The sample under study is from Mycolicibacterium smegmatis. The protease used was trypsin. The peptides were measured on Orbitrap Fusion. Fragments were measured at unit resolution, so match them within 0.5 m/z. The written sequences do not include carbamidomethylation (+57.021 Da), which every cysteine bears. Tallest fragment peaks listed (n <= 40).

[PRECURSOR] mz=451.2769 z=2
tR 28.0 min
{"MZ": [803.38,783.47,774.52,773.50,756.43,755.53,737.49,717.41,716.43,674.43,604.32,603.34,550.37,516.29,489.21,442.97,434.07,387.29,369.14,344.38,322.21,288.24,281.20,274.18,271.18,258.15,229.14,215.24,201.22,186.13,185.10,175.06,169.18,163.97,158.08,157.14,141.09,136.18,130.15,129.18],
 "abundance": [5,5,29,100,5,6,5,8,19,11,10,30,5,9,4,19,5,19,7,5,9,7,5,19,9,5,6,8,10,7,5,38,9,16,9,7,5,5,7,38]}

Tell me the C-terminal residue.
Arginine, written R.

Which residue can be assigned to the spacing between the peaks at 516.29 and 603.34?
Peak-to-peak difference 87.05; matches serine (S), residue mass 87.03.

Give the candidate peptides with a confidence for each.
1. KGLSEVLR 99%

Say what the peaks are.
175.06 is y1; 288.24 is y2; 387.29 is y3; 516.29 is y4; 603.34 is y5; 716.43 is y6; 773.50 is y7; 186.13 is b2; 157.14 is y1-H2O; 755.53 is y7-H2O; 169.18 is b2-NH3; 281.20 is b3-H2O; 158.08 is a2 or y1-NH3; 271.18 is a3 or y2-NH3; 604.32 is y5 iso1; 717.41 is y6 iso1; 774.52 is y7 iso1